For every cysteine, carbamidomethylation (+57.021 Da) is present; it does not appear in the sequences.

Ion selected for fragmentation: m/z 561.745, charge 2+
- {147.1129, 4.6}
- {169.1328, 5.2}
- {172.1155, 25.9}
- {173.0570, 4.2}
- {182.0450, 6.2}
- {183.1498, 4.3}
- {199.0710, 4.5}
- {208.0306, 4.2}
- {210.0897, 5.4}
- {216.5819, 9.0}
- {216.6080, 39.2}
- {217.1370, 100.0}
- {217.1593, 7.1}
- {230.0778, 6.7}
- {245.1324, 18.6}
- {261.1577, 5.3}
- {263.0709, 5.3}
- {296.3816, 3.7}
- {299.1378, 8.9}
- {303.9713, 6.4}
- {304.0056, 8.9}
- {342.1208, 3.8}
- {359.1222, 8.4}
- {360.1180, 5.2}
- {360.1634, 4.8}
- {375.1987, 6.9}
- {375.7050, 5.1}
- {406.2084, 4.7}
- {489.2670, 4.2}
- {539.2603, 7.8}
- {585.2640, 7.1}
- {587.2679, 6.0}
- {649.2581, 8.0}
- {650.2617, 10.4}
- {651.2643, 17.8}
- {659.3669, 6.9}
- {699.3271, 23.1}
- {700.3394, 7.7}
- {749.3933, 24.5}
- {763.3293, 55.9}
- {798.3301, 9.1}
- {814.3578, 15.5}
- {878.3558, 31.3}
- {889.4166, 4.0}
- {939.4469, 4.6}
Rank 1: MIDPNM[Oxidation]EEK
P(correct): 0.85
Competing matches: another sequence or form (0.15)
PTMs: oxidation on M6; Elemental formula: C45H75N11O18S2; Share of listed intensity explained: 45%; Bond coverage: 3 of 8; Species: Danio rerio; Neutral mass: 1121.475 Da; Order not fixed by the main ion series: M1-I2, P4-E8
Peak labels: 147.1129: y1; 763.3293: y6; 878.3558: y7; 245.1324: b2; 360.1634: b3; 699.3271: y6-64; 814.3578: y7-64; 217.1370: a2

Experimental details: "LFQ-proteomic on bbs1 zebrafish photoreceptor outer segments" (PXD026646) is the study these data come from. Source species: Danio rerio. Recorded for this sample: material: photoreceptor outer segments (retina); genotype: bbs1 knockout; time: adult, 5 months; extract: sucrose gradient enriched outer segments. Peptides were generated by digestion with trypsin. The measurements used Q Exactive HF as the mass spectrometer and HCD for fragmentation.